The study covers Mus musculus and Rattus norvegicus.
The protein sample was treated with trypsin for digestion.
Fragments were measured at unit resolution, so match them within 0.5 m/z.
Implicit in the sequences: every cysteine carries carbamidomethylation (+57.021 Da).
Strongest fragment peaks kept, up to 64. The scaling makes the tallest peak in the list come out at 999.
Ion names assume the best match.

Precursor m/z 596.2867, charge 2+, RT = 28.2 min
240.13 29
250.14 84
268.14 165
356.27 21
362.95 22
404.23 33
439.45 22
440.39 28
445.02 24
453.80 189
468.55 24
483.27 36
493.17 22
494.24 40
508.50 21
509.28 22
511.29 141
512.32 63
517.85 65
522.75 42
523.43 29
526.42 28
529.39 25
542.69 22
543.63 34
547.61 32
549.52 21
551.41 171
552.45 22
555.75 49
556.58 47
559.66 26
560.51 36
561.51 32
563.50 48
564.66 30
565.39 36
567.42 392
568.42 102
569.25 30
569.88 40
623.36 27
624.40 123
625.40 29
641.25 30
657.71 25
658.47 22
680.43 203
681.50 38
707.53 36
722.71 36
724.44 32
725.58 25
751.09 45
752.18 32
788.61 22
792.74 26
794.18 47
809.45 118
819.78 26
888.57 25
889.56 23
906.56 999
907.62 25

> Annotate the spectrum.
b2-H2O+ = 268.14, y3+ = 404.23, y7++ = 453.80, b4-H2O+ = 494.24, b4+ = 512.32, y4+ = 551.41, y4+ M+1 = 552.45, b5-H2O+ = 623.36, b5-NH3+ = 624.40, b5-NH3+ M+1 = 625.40, y5+ = 680.43, y5+ M+1 = 681.50, y6+ = 809.45, y7+ = 906.56, y7+ M+1 = 907.62

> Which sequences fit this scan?
(+27.99)-EKPEEFQTR [probable]